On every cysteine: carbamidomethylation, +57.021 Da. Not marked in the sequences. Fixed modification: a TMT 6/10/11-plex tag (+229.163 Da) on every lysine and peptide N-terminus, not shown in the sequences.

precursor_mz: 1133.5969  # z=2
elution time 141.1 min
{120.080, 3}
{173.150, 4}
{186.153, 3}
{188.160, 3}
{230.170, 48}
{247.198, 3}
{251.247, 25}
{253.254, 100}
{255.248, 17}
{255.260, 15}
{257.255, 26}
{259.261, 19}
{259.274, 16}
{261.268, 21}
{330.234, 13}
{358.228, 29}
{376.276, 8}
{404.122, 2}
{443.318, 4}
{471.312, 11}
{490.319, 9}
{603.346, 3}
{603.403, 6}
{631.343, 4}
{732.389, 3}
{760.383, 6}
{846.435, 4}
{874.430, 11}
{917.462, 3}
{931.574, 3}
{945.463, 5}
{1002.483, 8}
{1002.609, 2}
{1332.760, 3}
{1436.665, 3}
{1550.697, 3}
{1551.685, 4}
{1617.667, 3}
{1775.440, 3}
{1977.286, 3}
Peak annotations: 376.28 is y1+ +K, 490.32 is y2+ +N, 603.40 is y3+ +L, 931.57 is y6+ +TNI, 1002.61 is y7+ +A, 358.23 is b1+ +Q, 471.31 is b2+ +L, 631.34 is b3+ +C, 760.38 is b4+ +E, 874.43 is b5+ +N, 945.46 is b6+ +A, 1002.48 is b7+ +G, 1436.67 is b11+, 1550.70 is b12+ +N, 330.23 is a1+, 443.32 is a2+, 603.35 is a3+, 732.39 is a4+, 846.44 is a5+, 404.12 is internal CEN, 120.08 is imm(F), 230.17 is whole tag
Candidate: QLCENAGFDATNILNK
Estimated probability: 0.99
Other possibilities: -
Modifications: only the fixed ones; Chemical formula: C92[13C]8H162N24[15N]2O31S; Calculated mass: 2265.1829 Da; Explained intensity: 41%; Bond coverage: 14 of 15; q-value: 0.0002; Protein's organism: Mytilus galloprovincialis; Order not fixed by the main ion series: F8-D9

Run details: The sample analysed here came from Mytilus galloprovincialis. Recorded for this sample: material: oocytes; multiplexed conditions: seawater control, DMSO 1.5 M, ethylene glycol 1.5 M, each cryoprotectant with flash freezing or monitored slow freezing; fraction: 5. Digestion was done with trypsin. The peptides were measured on LTQ Orbitrap Elite.